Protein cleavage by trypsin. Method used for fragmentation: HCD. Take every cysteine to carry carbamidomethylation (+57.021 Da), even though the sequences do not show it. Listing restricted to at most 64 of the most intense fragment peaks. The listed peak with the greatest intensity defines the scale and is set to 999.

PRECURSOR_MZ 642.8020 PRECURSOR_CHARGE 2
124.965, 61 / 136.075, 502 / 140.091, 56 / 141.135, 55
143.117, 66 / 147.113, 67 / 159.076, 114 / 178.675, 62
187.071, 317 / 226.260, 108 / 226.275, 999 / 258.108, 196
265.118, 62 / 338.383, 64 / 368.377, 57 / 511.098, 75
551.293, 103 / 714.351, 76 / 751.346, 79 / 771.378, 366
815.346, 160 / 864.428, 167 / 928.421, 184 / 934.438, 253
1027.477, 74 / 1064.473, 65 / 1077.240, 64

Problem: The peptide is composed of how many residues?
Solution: It contains 11 residues.

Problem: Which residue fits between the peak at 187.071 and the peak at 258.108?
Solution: Delta = 71.037; match: alanine (A) (residue mass 71.037).

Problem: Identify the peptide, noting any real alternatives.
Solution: DAAVIM[+15.9949]CDFVK
Confidence: high
Other possibilities: none found

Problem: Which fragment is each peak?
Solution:
y_1	147.113
y_6	815.346
y_7	928.421
b_2	187.071
b_3	258.108
y_6-CH4SO	751.346
y_7-CH4SO	864.428
a_2	159.076

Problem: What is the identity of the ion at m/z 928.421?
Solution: m/z: 928.421 | Ion: y_7 | Description: the last 7 residues (IMCDFVK), charge 1+